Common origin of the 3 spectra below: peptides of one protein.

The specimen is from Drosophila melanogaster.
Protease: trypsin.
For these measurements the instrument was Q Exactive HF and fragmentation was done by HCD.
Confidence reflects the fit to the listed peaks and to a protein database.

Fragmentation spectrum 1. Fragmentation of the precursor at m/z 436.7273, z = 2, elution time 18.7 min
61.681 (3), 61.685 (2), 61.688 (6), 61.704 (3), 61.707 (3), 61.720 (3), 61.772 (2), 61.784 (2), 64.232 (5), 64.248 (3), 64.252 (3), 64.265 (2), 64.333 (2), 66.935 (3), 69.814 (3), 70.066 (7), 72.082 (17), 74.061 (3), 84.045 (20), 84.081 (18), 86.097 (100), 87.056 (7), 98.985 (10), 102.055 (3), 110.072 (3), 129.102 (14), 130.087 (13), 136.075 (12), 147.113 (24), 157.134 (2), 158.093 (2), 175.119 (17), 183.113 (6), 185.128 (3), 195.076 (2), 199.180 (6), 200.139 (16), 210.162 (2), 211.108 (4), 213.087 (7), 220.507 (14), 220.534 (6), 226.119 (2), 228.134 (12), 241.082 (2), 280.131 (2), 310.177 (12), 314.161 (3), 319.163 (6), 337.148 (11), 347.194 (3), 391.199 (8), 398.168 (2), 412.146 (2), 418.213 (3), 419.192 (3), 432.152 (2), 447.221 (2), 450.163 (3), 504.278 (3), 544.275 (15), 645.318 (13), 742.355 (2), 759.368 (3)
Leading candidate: INTPQGDK
Est. probability: 0.99
Peak labels:
70.066,immonium P
74.061,immonium T
84.045,immonium Q-17
84.081,immonium K-17
86.097,immonium L/I
87.056,immonium N
129.102,y1-18
130.087,y1-17
147.113,y1
200.139,a2
211.108,b2-17
226.119,PQ internal
228.134,b2
314.161,y6-18(2+)
319.163,y3
398.168,PQGD internal
447.221,y4
544.275,y5
645.318,y6
759.368,y7

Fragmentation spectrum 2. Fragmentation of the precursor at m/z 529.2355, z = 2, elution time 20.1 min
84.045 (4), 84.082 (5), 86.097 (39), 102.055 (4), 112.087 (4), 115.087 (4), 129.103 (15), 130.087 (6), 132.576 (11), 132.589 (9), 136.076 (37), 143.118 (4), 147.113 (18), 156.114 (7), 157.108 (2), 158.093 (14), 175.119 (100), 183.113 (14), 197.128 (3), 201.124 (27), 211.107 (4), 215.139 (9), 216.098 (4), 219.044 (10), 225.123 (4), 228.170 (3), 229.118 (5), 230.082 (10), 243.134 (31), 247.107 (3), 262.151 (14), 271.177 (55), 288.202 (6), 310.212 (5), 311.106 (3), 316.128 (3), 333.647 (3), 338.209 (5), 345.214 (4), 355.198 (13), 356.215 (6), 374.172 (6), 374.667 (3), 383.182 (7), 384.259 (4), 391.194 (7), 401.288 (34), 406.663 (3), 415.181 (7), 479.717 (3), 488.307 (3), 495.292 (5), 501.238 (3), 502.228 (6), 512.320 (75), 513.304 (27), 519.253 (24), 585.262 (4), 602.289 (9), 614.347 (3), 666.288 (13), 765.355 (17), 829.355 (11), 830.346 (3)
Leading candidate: EVYM(ox)QESR
Est. probability: 0.99
Peak labels:
84.045,immonium E-18
102.055,a1
112.087,immonium R-17
136.076,immonium Y
157.108,y1-18
158.093,y1-17
175.119,y1
201.124,a2
211.107,b2-18
229.118,b2
262.151,y2
333.647,y5(2+)
374.172,b3-18
383.182,y6-64(2+)
391.194,y3
406.663,y6-17(2+)
415.181,y6(2+)
501.238,y4-18
502.228,y4-17
519.253,y4
602.289,y5-64
666.288,y5
765.355,y6-64
829.355,y6

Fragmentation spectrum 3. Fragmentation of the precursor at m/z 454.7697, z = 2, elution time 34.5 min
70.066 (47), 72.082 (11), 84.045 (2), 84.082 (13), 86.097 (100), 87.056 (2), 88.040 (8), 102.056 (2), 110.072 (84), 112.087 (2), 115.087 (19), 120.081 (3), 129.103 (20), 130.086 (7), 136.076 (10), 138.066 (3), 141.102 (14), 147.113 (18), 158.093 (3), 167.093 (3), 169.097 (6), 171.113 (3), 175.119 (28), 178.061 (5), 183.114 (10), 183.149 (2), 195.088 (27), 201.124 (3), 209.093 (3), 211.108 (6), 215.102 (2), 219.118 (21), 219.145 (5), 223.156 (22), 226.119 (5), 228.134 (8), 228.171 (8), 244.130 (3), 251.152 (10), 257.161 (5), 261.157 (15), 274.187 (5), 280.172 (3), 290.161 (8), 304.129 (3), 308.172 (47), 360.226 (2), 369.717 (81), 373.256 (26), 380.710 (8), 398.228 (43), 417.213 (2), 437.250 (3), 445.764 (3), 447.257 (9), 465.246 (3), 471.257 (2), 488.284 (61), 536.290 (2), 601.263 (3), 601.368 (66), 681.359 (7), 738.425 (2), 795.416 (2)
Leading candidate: LGHIDVVR
Est. probability: 0.99
Peak labels:
72.082,immonium V
86.097,immonium L/I
88.040,immonium D
110.072,immonium H
112.087,immonium R-17
158.093,y1-17
167.093,GH-28 internal
171.113,b2
175.119,y1
195.088,GH internal
215.102,DV internal
223.156,HI-28 internal
251.152,HI internal
257.161,y2-17
274.187,y2
290.161,b3-18
308.172,b3
369.717,y6(2+)
373.256,y3
398.228,y7(2+)
445.764,prec-18(2+)
465.246,HIDV internal
471.257,y4-17
488.284,y4
601.368,y5
738.425,y6

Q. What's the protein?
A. Mitochondrial transcription factor A, isoform B (TFAM, Q86BR8).

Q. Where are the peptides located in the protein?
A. INTPQGDK (199-206), EVYMQESR (229-236), LGHIDVVR (256-263).

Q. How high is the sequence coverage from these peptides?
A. 8% (24 of 284 residues).